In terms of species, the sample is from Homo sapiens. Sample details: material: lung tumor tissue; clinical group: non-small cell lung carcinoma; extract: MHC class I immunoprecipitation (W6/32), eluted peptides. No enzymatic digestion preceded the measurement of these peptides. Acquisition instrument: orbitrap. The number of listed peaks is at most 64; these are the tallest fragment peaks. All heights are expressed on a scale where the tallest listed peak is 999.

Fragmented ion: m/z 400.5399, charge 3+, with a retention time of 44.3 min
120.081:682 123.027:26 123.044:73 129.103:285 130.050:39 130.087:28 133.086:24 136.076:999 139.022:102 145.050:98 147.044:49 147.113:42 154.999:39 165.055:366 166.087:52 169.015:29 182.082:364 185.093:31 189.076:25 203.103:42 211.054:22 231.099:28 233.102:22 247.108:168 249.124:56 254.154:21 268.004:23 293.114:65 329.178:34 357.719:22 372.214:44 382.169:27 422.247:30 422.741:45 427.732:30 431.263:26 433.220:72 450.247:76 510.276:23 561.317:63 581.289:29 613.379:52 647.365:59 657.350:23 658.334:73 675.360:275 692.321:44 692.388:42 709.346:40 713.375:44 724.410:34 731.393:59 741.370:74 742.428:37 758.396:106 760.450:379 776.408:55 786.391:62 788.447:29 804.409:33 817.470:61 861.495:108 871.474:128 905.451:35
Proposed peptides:
1) FERKNITEY (99%)
PTMs: none | Calculated mass: 1198.5982 Da | Matched intensity: 55% | Bond coverage: 5 of 8 | Measured neutral mass: 1198.598 Da
Ions assigned: 136.076 is immonium Y, 120.081 is immonium F, 760.450 is a6, 182.082 is y1, 675.360 is b5, 871.474 is b7-H2O, 658.334 is b5-NH3, 433.220 is b3, 293.114 is y2-H2O, 561.317 is b4, 647.365 is a5, 249.124 is a2, 203.103 is int(TE-CO), 329.178 is b5-H2O(2+), 788.447 is b6, 231.099 is int(TE), 657.350 is b5-H2O